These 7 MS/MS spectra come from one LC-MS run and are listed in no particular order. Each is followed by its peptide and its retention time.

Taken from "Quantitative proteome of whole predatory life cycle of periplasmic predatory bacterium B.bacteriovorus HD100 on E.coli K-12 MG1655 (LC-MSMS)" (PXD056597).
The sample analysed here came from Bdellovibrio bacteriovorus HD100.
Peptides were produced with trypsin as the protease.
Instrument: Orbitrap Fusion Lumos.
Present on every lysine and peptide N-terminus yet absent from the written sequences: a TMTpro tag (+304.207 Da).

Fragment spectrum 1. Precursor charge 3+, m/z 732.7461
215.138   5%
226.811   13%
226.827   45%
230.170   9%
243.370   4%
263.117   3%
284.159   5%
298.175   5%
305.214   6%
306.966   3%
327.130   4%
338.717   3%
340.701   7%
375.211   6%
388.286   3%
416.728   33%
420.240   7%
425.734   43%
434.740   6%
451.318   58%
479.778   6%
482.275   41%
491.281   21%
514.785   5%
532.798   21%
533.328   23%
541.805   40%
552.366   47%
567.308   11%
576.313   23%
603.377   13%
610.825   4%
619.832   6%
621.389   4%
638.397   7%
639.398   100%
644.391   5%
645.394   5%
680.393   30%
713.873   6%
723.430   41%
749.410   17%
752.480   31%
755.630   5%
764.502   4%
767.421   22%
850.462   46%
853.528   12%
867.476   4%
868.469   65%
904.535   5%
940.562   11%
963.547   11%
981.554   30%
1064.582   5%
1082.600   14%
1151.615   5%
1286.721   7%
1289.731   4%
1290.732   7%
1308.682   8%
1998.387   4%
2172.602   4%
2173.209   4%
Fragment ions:
y1 +K	451.318
y2 +T	552.366
y3 +S	639.398
y4 +L	752.480
y5 +T	853.528
y6 +S	940.562
b1 +D	420.240
b2 +L	533.328
b3 +F	680.393
b4 +S	767.421
b5 +T	868.469
b6 +L	981.554
b7 +T	1082.600
y3-H2O	621.389
b4-H2O	749.410
b5-H2O	850.462
b6-H2O	963.547
b7-H2O	1064.582
b8-H2O	1151.615
internal TL	215.138
tag ion	305.214
Assignment: DLFSTLTSSSTLSTK
Certainty: very high, 99%
RT: 84.0 min

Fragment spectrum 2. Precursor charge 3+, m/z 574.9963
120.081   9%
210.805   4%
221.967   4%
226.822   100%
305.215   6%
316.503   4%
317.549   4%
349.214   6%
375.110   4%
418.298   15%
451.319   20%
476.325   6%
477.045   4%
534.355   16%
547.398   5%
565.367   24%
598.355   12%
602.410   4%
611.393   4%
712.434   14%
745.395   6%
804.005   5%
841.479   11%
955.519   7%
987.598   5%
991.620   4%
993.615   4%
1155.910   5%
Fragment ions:
y1 +K	451.319
y2 +M[Oxidation]	598.355
y3++ +V	349.214
b1 +L	418.298
b2 +F	565.367
b3 +F	712.434
b4 +E	841.479
b5 +N	955.519
y2-CH4SO	534.355
Imm-F	120.081
tag ion	305.215
Assignment: LFFENAVM[Oxidation]K
Certainty: very high, 99%
RT: 81.1 min

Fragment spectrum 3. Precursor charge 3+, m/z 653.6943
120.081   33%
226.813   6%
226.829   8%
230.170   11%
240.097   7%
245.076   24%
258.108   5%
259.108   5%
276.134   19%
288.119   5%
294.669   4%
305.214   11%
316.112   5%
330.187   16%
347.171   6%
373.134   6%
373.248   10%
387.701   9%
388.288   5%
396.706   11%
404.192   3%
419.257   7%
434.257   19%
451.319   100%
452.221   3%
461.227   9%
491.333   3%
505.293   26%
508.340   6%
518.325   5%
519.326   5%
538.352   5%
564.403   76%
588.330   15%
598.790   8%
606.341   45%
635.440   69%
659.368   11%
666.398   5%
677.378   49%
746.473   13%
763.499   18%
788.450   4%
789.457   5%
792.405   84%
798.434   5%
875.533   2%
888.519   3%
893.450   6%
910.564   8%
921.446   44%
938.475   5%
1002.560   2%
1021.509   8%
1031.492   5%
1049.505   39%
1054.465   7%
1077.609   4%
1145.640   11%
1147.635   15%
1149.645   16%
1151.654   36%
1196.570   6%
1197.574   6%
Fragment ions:
y1 +K	451.319
y2 +L	564.403
y3 +A	635.440
y4 +Q	763.499
y5 +F	910.564
b1 +E	434.257
b2 +A	505.293
b3 +T	606.341
b4 +A	677.378
b5 +D	792.405
b6 +E	921.446
b7 +Q	1049.505
b8 +F	1196.570
y4-NH3	746.473
b3-H2O	588.330
b4-H2O	659.368
b7-H2O	1031.492
a6	893.450
a7	1021.509
internal EQ-H2O	240.097
internal DE	245.076
internal EQ	258.108
internal QF	276.134
internal TAD	288.119
internal ADE	316.112
internal FQA	347.171
internal DEQ	373.134
internal QFQ	404.192
Imm-F	120.081
tag ion	305.214
b8 M+1	1197.574
Assignment: EATADEQFQALK
Certainty: very high, 99%
RT: 62.4 min

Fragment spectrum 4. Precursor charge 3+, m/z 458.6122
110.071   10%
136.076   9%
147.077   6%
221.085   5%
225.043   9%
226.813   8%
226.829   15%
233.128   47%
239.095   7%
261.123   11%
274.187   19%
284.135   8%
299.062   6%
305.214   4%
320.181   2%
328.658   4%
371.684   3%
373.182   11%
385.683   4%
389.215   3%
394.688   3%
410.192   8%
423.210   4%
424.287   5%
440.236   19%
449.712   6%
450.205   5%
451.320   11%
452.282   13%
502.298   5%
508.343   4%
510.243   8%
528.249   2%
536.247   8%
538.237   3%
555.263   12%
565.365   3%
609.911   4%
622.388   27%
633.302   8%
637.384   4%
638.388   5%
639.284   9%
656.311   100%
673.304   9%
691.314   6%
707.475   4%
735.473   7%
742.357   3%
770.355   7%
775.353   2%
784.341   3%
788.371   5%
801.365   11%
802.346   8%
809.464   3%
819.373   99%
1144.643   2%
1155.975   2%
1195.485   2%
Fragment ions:
y2 +VR	274.187
y3 +D	389.215
y4 +L	502.298
y5++ +H	320.181
y7 +GL	809.464
b1 +F	452.282
b2 +I	565.365
b3 +G	622.388
b4 +L	735.473
a1	424.287
a4	707.475
Imm-H	110.071
tag ion	305.214
Assignment: FIGLHLDVR
Certainty: very high, 99%
RT: 75.1 min

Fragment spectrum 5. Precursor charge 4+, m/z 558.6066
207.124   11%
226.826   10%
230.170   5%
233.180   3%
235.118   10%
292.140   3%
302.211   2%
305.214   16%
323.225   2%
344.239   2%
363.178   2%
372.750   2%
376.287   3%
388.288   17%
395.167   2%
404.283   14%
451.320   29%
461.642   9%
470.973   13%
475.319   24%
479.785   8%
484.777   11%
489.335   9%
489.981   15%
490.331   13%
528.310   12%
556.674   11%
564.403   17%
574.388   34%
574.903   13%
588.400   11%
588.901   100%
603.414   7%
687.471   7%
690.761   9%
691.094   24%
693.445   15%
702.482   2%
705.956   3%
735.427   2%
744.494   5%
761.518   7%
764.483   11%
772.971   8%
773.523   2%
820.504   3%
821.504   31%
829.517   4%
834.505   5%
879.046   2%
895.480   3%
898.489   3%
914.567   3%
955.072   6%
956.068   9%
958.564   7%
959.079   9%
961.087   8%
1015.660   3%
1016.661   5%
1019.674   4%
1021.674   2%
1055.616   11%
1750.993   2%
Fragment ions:
y1 +K	451.320
y2 +L	564.403
y3 +E	693.445
y4 +A	764.483
y5 +G	821.504
y6 +H	958.564
y6++	479.785
y7 +P	1055.616
y7++	528.310
y9++ +GK	772.971
y10++ +I	829.517
y11++ +V	879.046
y12++ +A	914.567
b1 +V	404.283
b2 +A	475.319
b3 +V	574.388
b4 +I	687.471
b5 +G	744.494
b6++ +K	588.901
b8++ +PH	705.956
b8+++	470.973
b9+++ +G	489.981
b11++ +AE	834.505
b11+++	556.674
y10-H2O++	820.504
a1	376.287
internal PH-CO	207.124
internal PH	235.118
internal PHG	292.140
internal PHGA	363.178
internal HGAE	395.167
internal GK	490.331
internal IGK	603.414
internal VIGK	702.482
tag ion	305.214
Assignment: VAVIGKPHGAELK
Certainty: very high, 99%
RT: 57.9 min

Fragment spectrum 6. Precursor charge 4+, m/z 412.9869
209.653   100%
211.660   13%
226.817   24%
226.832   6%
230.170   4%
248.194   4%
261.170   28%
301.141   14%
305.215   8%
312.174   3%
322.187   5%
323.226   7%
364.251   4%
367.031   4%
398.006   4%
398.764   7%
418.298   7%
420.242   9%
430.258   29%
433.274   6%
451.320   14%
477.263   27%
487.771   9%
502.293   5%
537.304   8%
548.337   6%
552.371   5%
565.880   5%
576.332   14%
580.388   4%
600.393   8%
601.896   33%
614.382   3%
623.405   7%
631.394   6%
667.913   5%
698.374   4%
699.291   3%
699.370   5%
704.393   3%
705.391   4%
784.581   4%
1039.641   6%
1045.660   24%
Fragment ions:
y1 +K	451.320
y4++ +HRD	430.258
y5++ +D	487.771
y6++ +V	537.304
b1 +D	420.242
b2 +G	477.263
b3 +V	576.332
a3	548.337
tag ion	305.215
Assignment: DGVVDHRDK
Certainty: very high, 99%
RT: 31.6 min

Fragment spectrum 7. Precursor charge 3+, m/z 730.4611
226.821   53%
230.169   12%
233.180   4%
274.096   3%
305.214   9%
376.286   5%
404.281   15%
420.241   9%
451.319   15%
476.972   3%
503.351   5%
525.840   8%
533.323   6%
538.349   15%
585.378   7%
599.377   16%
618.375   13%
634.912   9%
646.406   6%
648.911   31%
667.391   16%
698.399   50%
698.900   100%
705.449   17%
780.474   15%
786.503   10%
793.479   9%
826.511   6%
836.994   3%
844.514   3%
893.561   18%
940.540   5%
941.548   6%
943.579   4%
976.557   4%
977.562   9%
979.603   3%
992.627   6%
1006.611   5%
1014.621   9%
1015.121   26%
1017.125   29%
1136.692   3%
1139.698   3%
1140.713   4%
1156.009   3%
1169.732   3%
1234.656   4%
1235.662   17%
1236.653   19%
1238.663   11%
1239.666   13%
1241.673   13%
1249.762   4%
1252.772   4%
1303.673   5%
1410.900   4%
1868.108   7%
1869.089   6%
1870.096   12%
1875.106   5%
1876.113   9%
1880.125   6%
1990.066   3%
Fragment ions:
y1 +K	451.319
y2 +S	538.349
y3 +E	667.391
y4 +I	780.474
y5 +I	893.561
y6 +V	992.627
y7 +F	1139.698
y8++ +K	786.503
b1 +V	404.281
b2 +V	503.351
b3 +D	618.375
b4++ +K	525.840
b5++ +F	599.377
b6++ +V	648.911
b7++ +I	705.449
b9++ +IE	826.511
a1	376.286
tag ion	305.214
Assignment: VVDKFVIIESK
Certainty: very high, 99%
RT: 81.5 min